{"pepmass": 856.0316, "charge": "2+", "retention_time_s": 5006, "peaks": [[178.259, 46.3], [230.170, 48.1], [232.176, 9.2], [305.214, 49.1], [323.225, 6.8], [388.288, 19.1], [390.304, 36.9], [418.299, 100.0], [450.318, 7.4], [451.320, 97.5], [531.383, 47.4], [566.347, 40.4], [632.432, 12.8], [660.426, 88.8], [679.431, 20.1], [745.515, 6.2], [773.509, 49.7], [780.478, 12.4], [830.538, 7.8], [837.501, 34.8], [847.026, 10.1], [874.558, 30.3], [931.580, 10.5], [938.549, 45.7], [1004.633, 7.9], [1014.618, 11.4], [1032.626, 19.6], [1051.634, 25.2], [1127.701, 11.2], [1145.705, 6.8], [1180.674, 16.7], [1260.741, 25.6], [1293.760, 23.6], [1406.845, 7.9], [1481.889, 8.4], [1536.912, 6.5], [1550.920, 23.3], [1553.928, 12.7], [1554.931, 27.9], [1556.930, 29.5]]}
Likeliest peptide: (tmtpro)-LLELTGTIDK(tmtpro)
Certainty: 99%
Mods: a TMTpro tag on the N-terminus and a TMTpro tag on K10 | Explained intensity: 76% | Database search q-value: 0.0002 | Source protein: Translation factor Guf1, mitochondrial (Guf1, Q8C3X4) | Protein's organism: Mus musculus | Measured neutral mass: 1710.049 Da | Residues whose order the peaks leave open: none
Marked peaks: 305.214 -> cleaved tag | 390.304 -> a1 | 418.299 -> b1 | 451.320 -> y1 | 531.383 -> b2 | 566.347 -> y2 | 632.432 -> a3 | 660.426 -> b3 | 679.431 -> y3 | 745.515 -> a4 | 773.509 -> b4 | 780.478 -> y4 | 837.501 -> y5 | 847.026 -> precursor-H2O++ | 874.558 -> b5 | 931.580 -> b6 | 938.549 -> y6 | 1004.633 -> a7 | 1014.618 -> b7-H2O | 1032.626 -> b7 | 1051.634 -> y7 | 1127.701 -> b8-H2O | 1145.705 -> b8 | 1180.674 -> y8 | 1260.741 -> b9 | 1293.760 -> y9

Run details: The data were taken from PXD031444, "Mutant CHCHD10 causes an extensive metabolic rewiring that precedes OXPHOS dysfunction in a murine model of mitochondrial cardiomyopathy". Organism(s): Mus musculus. Experimental condition: material: heart. Cleavage enzyme: trypsin. The spectra come from Orbitrap Fusion Lumos, and fragmentation was by HCD.